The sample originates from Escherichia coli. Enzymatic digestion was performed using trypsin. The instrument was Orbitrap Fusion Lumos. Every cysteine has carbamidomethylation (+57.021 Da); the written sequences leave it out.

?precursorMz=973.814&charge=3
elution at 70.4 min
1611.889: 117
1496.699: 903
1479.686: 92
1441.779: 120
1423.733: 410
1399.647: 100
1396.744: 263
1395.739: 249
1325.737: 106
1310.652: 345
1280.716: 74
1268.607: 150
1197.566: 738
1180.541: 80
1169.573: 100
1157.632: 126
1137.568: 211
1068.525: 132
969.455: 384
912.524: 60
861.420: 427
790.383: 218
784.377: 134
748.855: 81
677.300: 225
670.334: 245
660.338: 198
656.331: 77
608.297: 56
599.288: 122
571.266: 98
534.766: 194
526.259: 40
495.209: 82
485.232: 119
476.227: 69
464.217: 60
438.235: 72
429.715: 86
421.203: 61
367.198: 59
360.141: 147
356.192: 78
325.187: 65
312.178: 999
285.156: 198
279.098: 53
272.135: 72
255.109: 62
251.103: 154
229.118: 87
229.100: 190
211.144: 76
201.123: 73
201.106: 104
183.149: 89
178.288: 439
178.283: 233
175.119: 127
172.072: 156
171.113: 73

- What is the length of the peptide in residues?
  It has 25 residues.

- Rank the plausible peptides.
  DRPMAVNGQVEILPMMYLALSYDHR (firm)

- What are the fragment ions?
  175.12	y(1)
312.18	y(2)
677.30	y(5)
790.38	y(6)
861.42	y(7)
1137.57	y(9)
1268.61	y(10)
1399.65	y(11)
1496.70	y(12)
748.86	y(12)(2+)
272.14	b(2)
571.27	b(5)
670.33	b(6)
784.38	b(7)
421.20	b(8)(2+)
969.46	b(9)
485.23	b(9)(2+)
1068.53	b(10)
534.77	b(10)(2+)
1197.57	b(11)
599.29	b(11)(2+)
1310.65	b(12)
1423.73	b(13)
1479.69	y(12)-NH3
255.11	b(2)-NH3
476.23	b(9)-H2O(2+)
1180.54	b(11)-NH3
1169.57	a(11)
1395.74	a(13)
171.11	AV internal
172.07	NG internal
183.15	LP-CO internal
201.11	PM-CO internal
201.12	LS internal
211.14	LP internal
229.10	PM internal
229.12	VE internal
251.10	SY internal
279.10	YD internal
285.16	AVN internal
360.14	PMM internal
1396.74	a(13) M+1

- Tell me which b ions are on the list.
  b2, b5, b6, b7, b8, b9, b10, b11, b12 and b13.